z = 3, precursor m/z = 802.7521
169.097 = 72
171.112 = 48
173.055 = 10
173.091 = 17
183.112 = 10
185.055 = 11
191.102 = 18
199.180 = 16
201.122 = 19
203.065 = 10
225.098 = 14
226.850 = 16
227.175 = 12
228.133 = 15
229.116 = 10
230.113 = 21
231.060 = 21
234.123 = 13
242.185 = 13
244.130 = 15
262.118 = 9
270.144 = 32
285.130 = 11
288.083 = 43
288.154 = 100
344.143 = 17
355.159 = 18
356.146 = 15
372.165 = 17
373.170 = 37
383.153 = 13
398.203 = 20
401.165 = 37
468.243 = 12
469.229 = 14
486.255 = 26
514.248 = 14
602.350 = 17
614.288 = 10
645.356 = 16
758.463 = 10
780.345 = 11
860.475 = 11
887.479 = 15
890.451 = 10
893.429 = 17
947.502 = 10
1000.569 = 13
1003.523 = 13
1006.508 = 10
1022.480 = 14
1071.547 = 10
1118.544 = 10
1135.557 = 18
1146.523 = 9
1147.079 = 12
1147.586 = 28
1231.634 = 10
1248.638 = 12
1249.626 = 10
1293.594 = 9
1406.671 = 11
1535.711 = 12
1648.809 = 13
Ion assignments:
191.102,y2 +AT
288.154,y3 +P
645.356,y6 +KTQ
887.479,y8 +EL
1000.569,y9 +I
890.451,y15²⁺
1003.523,y17²⁺ +LL
1147.079,y20²⁺ +GN[+0.9840]D
171.112,b2 +IG
401.165,b4 +N[+0.9840]D
514.248,b5 +L
1406.671,b12
1648.809,b14 +IE
173.091,y2-H2O
270.144,y3-H2O
398.203,y4-H2O
383.153,b4-H2O
373.170,a4
486.255,a5
288.083,internal GN[+0.9840]D
344.143,internal N[+0.9840]DL
372.165,internal FSH
1147.586,y20²⁺+i
Call: IGN[+0.9840]DLLNFFSHFIELKTQPAT
Reliability: 0.98
Mods: deamidation on N3 | Share of listed intensity explained: 49% | Bond coverage: 11 of 20 | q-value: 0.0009 | Protein: Apolipoprotein A-II (APOA2, P83704) | Residues whose order the peaks leave open: N3-D4, N7-F12, K16-Q18, A20-T21

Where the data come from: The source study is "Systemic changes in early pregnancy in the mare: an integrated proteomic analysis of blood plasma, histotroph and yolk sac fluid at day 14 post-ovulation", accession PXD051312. Taxonomy: Equus caballus. Sample details: health: non-pregnant; time: day 14 post-ovulation. The enzyme used for digestion was trypsin. Acquired with HCD fragmentation.